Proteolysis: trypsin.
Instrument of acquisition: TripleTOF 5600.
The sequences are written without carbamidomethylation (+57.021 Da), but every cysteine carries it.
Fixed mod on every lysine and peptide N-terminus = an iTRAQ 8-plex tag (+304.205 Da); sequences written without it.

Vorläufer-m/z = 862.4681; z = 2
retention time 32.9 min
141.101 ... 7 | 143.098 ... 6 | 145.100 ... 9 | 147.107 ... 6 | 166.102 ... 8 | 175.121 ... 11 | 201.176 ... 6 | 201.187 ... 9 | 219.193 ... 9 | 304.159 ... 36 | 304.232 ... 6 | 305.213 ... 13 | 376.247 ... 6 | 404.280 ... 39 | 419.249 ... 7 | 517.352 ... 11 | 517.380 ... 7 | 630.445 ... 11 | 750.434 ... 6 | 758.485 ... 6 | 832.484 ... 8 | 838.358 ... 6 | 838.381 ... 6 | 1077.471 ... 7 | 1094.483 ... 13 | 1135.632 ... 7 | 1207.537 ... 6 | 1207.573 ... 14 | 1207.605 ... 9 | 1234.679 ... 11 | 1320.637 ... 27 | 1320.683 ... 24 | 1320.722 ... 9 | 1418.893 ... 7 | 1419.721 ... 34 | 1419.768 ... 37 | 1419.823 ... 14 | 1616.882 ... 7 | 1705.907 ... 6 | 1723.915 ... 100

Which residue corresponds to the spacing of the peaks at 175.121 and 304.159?
The spacing comes out at 129.038. That corresponds to glutamate (E), residue mass 129.043.

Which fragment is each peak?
[(175.121, "y1"), (304.159, "y2"), (838.358, "y7"), (1094.483, "y9"), (1207.573, "y10"), (1320.637, "y11"), (404.280, "b1"), (630.445, "b3"), (1077.471, "y9-NH3"), (1723.915, "precursor"), (305.213, "intact tag")]

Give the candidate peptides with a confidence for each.
VLLQQFNTGDER, probability 99%

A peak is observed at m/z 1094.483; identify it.
m/z 1094.483: y9, the last 9 residues (QQFNTGDER), charge 1+.

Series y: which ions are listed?
y1, y2, y7, y9, y10 and y11.

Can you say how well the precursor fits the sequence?
That is an error of +0.5 ppm, since the calculated m/z is 862.4677.